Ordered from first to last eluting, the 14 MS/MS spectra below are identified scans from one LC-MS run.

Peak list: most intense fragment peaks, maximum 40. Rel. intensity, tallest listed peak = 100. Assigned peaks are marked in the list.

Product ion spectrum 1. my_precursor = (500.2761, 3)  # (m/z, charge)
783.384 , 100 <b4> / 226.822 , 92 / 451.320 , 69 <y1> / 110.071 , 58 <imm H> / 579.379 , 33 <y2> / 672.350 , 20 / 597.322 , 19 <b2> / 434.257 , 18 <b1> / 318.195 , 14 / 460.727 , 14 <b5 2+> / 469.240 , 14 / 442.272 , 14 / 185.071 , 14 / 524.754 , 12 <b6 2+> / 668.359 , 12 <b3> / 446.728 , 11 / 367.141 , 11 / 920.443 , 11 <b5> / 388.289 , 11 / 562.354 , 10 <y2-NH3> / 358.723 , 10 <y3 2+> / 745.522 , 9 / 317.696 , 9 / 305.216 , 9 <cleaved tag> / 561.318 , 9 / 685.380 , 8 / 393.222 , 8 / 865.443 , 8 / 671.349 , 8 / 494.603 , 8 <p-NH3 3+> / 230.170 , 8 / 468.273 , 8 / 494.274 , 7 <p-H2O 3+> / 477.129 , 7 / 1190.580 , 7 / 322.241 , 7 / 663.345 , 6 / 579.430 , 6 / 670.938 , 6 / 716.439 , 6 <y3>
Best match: [+304.2071]-EYADHQK[+304.2071]
Confidence: 0.99
Molecular formula: C54[13C]14H105N13[15N]4O20
Bond coverage: 6 of 6

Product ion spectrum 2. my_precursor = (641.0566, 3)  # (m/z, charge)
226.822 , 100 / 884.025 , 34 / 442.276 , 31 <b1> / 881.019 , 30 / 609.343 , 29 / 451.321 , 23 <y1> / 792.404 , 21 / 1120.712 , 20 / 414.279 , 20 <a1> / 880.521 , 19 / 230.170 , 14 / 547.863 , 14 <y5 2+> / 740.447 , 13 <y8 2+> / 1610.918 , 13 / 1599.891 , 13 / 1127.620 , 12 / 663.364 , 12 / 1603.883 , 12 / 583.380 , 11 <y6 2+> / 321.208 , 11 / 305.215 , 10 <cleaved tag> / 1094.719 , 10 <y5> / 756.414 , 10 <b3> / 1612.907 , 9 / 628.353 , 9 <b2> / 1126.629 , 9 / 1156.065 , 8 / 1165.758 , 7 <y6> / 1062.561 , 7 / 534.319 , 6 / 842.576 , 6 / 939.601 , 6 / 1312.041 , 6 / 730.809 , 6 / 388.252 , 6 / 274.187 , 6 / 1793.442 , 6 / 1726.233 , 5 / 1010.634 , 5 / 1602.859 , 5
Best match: [+304.2071]-HWQAGPGK[+304.2071]K[+304.2071]
Confidence: 0.99
Molecular formula: C70[13C]21H144N18[15N]6O20
Bond coverage: 5 of 8

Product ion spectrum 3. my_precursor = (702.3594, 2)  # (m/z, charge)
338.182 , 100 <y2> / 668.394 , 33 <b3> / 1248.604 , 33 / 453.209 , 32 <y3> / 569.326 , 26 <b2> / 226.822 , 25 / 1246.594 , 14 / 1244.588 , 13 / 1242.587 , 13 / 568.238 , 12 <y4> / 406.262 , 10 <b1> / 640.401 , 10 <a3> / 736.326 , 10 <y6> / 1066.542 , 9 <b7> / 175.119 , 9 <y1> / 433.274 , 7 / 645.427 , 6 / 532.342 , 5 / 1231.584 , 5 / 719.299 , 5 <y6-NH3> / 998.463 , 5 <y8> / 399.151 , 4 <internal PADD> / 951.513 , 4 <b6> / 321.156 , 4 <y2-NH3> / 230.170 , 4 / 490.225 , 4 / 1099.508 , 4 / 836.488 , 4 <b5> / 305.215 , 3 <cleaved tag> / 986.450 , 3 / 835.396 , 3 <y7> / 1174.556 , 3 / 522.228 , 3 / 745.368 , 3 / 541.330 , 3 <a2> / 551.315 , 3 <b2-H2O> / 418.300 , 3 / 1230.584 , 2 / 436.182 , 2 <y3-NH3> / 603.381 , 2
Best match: [+304.2071]-TYVPADDYR
Confidence: 0.99
Molecular formula: C57[13C]7H95N13[15N]2O20
Bond coverage: 7 of 8

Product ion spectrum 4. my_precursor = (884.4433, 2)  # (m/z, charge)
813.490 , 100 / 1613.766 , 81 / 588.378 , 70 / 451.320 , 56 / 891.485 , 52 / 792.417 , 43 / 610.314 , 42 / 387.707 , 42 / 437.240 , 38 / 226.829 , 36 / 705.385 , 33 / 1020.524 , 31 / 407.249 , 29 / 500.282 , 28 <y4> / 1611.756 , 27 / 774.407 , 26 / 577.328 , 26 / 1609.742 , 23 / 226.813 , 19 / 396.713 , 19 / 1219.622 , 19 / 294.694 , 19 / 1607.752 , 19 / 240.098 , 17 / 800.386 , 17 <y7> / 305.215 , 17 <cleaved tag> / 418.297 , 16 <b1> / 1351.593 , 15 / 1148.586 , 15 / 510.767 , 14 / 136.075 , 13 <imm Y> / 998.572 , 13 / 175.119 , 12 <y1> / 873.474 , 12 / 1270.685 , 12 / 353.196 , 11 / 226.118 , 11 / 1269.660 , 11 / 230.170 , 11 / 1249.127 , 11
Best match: [+304.2071]-LNYSGEGNEPVER
Confidence: 0.90
Molecular formula: C69[13C]7H119N19[15N]2O27
Bond coverage: 4 of 12
Likely co-fragmented peptide: [+304.2071]-GSQQSVEQAYAEAGQPQHK[+304.2071] (3+, m/z 884.46): 451.320 -> y1, 577.328 -> b3, 588.378 -> y2, 705.385 -> b4, 792.417 -> b5, 813.490 -> y4, 891.485 -> b6, 998.572 -> y6, 1020.524 -> b7, 1148.586 -> b8, 1219.622 -> b9

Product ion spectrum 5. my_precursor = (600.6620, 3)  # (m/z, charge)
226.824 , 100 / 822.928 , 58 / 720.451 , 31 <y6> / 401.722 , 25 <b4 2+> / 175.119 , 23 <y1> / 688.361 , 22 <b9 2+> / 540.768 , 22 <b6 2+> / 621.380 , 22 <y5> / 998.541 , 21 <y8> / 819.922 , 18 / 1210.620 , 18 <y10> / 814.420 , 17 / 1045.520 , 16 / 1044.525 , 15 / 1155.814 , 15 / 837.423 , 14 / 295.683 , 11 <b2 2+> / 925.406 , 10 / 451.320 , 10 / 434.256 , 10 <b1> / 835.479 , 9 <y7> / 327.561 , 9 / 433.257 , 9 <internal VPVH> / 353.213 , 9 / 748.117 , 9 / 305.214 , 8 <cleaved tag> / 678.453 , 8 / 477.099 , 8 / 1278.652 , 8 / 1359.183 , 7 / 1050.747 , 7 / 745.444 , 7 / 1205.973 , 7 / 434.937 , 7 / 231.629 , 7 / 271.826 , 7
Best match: [+304.2071]-ERPDYDVPVHLR
Confidence: 0.99
Molecular formula: C74[13C]7H127N21[15N]2O23
Bond coverage: 8 of 11

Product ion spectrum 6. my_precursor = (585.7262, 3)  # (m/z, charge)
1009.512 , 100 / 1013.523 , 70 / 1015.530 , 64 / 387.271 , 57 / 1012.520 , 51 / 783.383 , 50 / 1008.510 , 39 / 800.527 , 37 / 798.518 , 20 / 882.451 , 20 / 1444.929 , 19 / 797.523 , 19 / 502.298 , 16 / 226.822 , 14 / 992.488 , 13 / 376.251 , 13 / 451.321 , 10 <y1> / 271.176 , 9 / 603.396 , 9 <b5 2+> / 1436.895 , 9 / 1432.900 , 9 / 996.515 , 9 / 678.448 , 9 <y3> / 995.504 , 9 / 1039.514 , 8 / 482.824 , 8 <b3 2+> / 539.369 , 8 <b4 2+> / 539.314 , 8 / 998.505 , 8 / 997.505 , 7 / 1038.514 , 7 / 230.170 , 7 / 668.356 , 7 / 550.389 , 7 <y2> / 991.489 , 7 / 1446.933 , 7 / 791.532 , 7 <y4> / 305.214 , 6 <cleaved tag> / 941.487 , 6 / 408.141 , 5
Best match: [+304.2071]-QK[+304.2071]VIQVK[+304.2071]
Confidence: 0.90
Molecular formula: C62[13C]21H146N14[15N]6O19
Bond coverage: 4 of 6
Likely co-fragmented peptide: [+304.2071]-AYEDVIR (2+, m/z 585.33): 387.271 -> y3, 502.298 -> y4, 539.314 -> b2, 668.356 -> b3, 783.383 -> b4, 882.451 -> b5

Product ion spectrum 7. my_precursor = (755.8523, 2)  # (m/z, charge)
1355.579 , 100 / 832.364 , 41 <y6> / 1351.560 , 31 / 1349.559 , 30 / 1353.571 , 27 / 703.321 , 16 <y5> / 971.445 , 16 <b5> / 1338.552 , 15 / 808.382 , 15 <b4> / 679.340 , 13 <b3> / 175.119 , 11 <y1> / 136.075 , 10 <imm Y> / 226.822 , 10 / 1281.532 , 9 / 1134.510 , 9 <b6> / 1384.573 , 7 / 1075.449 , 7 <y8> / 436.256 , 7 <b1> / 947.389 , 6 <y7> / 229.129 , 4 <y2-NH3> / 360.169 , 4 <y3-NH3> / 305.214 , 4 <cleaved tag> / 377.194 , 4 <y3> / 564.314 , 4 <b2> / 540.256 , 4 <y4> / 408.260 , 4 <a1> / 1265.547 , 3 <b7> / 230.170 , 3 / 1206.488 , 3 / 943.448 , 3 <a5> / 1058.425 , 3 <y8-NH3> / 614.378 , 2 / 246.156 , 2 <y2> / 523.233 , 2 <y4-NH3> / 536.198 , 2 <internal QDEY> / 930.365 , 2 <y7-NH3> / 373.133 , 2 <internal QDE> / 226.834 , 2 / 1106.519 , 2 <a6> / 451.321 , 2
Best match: [+304.2071]-MQDEYYMAR
Confidence: 0.99
Molecular formula: C59[13C]7H100N14[15N]2O20S2
Bond coverage: 8 of 8

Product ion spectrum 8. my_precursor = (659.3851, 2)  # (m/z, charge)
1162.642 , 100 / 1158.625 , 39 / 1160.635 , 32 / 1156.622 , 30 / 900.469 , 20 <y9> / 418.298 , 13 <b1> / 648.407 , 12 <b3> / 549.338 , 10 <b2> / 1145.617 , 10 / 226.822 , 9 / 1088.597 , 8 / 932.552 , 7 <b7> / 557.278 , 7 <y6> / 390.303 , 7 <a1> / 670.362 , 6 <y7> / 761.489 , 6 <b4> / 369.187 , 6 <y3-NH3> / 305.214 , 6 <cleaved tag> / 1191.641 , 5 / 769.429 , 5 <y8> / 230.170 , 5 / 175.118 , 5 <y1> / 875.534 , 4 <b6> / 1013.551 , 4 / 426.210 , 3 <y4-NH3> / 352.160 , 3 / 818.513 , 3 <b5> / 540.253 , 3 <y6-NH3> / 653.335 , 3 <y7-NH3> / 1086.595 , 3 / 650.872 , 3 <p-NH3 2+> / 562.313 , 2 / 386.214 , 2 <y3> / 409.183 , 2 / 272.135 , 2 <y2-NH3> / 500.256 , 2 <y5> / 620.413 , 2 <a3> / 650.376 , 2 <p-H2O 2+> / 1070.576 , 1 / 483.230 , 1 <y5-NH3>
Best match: [+304.2071]-IMVLGGGPNR
Confidence: 0.99
Molecular formula: C51[13C]7H101N15[15N]2O15S
Bond coverage: 8 of 9

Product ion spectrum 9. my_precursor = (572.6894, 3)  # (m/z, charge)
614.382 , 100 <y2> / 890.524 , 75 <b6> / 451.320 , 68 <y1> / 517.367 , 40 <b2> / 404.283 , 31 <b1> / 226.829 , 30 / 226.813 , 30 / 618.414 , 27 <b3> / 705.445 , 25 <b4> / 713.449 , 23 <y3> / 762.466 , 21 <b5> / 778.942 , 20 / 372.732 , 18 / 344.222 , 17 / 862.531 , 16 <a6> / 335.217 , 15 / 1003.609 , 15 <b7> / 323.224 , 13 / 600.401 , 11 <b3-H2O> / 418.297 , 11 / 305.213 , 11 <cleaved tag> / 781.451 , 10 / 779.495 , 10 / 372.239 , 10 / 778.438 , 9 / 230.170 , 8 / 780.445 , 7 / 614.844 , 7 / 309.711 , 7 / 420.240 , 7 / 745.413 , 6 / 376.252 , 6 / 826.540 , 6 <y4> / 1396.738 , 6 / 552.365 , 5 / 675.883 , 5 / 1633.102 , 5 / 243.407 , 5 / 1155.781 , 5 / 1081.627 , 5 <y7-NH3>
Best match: [+304.2071]-VITSGQLVYK[+304.2071]
Confidence: 0.99
Molecular formula: C67[13C]14H136N14[15N]4O21
Bond coverage: 9 of 9

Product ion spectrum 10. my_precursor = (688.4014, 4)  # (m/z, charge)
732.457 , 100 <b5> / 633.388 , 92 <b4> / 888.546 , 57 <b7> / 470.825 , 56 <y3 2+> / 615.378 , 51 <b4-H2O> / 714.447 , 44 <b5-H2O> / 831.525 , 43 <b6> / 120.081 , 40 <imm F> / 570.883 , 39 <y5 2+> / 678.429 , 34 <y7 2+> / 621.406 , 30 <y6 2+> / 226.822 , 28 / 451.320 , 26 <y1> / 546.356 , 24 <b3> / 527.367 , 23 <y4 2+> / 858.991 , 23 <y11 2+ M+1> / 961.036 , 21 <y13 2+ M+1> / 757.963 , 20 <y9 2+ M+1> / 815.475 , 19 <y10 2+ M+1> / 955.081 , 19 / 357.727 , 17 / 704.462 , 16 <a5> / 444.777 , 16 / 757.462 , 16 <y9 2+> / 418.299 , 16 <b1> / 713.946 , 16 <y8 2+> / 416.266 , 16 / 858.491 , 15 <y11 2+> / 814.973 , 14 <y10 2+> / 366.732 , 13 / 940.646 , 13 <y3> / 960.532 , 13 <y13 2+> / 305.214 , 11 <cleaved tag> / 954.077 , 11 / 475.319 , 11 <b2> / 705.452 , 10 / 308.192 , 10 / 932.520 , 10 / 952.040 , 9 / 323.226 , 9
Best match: [+304.2071]-LGASVVGFSDSANTSLGK[+304.2071]K[+304.2071]
Confidence: 0.99
Molecular formula: C103[13C]21H207N25[15N]6O37
Bond coverage: 17 of 18

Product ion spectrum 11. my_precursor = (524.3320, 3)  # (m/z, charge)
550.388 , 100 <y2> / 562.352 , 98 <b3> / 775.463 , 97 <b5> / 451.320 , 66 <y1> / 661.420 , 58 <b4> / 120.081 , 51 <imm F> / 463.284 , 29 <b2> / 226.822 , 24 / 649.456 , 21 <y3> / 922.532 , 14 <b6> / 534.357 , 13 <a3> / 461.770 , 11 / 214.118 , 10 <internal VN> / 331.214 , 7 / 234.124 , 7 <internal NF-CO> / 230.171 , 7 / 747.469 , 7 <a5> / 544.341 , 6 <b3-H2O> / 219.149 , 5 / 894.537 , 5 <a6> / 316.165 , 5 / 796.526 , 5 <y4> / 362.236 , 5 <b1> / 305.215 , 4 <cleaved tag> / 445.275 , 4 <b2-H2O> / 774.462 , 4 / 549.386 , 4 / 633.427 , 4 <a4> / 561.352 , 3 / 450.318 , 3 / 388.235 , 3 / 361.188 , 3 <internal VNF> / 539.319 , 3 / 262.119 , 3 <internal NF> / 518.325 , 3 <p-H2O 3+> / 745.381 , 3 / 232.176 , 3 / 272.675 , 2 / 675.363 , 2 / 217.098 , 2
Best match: [+304.2071]-GTVVNFVVK[+304.2071]
Confidence: 0.99
Molecular formula: C61[13C]14H125N13[15N]4O18
Bond coverage: 8 of 8

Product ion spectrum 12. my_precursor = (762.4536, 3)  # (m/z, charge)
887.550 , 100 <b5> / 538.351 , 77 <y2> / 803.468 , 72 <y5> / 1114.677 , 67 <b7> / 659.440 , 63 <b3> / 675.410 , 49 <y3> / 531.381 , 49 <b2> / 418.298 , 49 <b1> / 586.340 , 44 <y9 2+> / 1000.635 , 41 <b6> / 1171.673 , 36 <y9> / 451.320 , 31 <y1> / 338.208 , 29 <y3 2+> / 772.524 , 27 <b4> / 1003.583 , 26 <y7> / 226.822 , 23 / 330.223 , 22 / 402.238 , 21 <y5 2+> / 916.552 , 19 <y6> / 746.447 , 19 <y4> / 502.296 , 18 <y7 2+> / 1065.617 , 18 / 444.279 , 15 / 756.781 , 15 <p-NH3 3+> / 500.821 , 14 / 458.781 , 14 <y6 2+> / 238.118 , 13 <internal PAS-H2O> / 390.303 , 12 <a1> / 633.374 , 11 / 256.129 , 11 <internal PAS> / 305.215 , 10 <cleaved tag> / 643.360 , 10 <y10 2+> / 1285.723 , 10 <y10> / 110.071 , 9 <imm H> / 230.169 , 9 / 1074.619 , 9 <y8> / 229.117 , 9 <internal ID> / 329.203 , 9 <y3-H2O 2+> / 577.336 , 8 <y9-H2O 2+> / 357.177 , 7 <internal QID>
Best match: [+304.2071]-IIQIDINPASIGAHSK[+304.2071]
Confidence: 0.99
Molecular formula: C90[13C]14H175N23[15N]4O29
Bond coverage: 15 of 15

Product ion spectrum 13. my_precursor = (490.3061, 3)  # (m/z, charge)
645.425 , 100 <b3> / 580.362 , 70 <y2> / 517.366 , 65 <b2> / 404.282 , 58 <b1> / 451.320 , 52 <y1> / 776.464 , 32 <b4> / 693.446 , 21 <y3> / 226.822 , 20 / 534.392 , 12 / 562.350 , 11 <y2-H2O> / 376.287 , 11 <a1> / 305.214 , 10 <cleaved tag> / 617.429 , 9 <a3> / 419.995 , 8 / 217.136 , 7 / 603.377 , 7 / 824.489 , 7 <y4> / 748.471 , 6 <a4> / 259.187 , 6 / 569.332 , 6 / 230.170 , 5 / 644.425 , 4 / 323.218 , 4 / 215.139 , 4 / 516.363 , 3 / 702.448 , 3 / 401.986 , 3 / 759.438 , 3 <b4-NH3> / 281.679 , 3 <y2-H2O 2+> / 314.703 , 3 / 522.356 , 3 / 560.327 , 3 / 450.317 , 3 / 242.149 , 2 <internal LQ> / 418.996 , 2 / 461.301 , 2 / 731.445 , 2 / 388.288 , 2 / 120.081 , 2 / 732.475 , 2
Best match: [+304.2071]-VLQMLEK[+304.2071]
Confidence: 0.99
Molecular formula: C54[13C]14H119N11[15N]4O17S
Bond coverage: 6 of 6

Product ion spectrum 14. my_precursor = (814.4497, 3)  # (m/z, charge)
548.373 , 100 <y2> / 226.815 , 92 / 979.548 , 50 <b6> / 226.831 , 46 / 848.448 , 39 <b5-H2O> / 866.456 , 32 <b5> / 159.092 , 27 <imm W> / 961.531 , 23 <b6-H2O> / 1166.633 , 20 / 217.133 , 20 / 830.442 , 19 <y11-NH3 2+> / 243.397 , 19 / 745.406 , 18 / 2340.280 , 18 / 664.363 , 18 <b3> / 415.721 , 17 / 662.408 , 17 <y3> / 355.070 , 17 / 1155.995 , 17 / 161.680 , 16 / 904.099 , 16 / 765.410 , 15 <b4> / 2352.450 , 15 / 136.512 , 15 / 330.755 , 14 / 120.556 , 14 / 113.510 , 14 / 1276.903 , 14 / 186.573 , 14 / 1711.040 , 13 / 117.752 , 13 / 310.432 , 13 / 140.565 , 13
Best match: [+304.2071]-EVMTTLWPFLEQNPK[+304.2071]
Confidence: 0.90
Molecular formula: C101[13C]14H179N21[15N]4O30S
Bond coverage: 6 of 14

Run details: The digest was prepared with trypsin. Instrument | Orbitrap Fusion Lumos.